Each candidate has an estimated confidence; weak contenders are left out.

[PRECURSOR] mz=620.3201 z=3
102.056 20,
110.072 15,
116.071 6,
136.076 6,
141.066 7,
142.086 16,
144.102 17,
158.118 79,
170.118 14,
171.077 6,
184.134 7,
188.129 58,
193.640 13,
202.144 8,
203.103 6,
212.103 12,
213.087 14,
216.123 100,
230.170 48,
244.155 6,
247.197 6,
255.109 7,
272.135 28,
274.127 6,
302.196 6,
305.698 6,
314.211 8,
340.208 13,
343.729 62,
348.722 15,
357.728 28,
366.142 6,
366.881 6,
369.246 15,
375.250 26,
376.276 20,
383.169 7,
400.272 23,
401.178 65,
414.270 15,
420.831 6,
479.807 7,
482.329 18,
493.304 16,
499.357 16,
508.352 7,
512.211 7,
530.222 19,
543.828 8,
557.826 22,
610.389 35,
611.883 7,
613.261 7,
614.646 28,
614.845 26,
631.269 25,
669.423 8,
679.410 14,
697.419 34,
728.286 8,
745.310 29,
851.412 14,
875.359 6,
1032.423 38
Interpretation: [+229.1629]-RLQSIGTENTEEN[-17.0265]R
Chance of being right: 0.65
Not ruled out: n/a
Neutral mass: 1857.938 Da
Labelled peaks: 102.056 is imm E | 193.640 is b1++ | 230.170 is tag ion | 255.109 is y2-NH3+ | 272.135 is y2+ | 305.698 is b3-NH3++ | 314.211 is b3++ | 348.722 is b4-H2O++ | 357.728 is b4++ | 383.169 is y3-H2O+ | 401.178 is y3+ | 414.270 is b5++ | 482.329 is b2-NH3+ | 493.304 is b7++ | 499.357 is b2+ | 512.211 is y4-H2O+ | 530.222 is y4+ | 557.826 is b8++ | 610.389 is b3-NH3+ | 613.261 is y5-H2O+ | 614.646 is parent-NH3+++ | 614.845 is b9++ | 631.269 is y5+ | 697.419 is b4-NH3+ | 728.286 is y6-NH3+ | 745.310 is y6+ | 1032.423 is y9+

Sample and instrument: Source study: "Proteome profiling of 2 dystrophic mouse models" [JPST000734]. The analysed material came from Mus musculus. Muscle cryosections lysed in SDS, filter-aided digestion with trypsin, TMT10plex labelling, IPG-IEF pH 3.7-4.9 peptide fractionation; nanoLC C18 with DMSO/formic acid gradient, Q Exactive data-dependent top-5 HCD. Sample conditions: strain: C57BL/6 background; material: tibialis anterior muscle; health: mixed: healthy and Duchenne muscular dystrophy models; time: 16 weeks of age; multiplexed genotypes: wild type, mdx, mdx52 (3 mice each); fraction: IEF fraction 71. The proteins were cleaved with trypsin. Spectra were recorded on Q Exactive using HCD fragmentation.